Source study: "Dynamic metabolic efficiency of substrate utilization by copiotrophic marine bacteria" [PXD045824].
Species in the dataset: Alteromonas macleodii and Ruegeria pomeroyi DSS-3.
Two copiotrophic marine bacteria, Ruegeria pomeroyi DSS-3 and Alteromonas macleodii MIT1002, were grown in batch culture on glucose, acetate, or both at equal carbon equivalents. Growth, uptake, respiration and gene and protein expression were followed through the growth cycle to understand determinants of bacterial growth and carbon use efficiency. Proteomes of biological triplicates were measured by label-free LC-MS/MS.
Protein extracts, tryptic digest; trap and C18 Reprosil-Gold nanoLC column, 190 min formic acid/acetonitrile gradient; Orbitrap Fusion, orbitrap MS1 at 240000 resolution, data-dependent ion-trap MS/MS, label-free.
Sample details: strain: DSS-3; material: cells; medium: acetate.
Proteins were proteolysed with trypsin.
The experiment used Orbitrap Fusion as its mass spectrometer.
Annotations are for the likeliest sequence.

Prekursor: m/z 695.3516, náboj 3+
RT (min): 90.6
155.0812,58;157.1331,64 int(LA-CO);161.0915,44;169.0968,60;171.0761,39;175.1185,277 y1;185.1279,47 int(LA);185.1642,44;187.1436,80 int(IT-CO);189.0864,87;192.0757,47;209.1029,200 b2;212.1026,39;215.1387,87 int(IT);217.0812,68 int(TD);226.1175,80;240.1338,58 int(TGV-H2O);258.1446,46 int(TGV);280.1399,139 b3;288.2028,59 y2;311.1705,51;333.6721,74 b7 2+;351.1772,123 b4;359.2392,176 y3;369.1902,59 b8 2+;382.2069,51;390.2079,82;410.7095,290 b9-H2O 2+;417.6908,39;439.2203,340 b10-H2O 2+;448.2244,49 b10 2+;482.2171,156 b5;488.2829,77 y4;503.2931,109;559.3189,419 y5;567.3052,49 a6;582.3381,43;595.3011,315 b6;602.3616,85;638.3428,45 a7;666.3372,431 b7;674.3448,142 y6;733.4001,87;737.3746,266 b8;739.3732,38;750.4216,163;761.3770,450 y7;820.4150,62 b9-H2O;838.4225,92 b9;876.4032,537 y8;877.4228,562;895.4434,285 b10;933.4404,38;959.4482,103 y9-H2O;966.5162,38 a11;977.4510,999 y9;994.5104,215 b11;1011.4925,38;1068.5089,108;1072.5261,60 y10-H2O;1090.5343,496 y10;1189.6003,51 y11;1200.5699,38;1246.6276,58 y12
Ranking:
#1 AHAAMLAATGVITDSDAEAIR: 99%
Theoretical neutral mass: 2083.0368 Da | Precursor mass error: -1.8 ppm | Bonds covered: 19 of 20 | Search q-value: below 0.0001 | Organism: Ruegeria pomeroyi | Measured neutral mass: 2083.033 Da
Apparently also in the isolation window: TSMGDYMVIASGR [z=2] - b2 189.09, y4 390.21, y5 503.29, y6 602.36, y7 733.40, y9 1011.49, y10 1068.51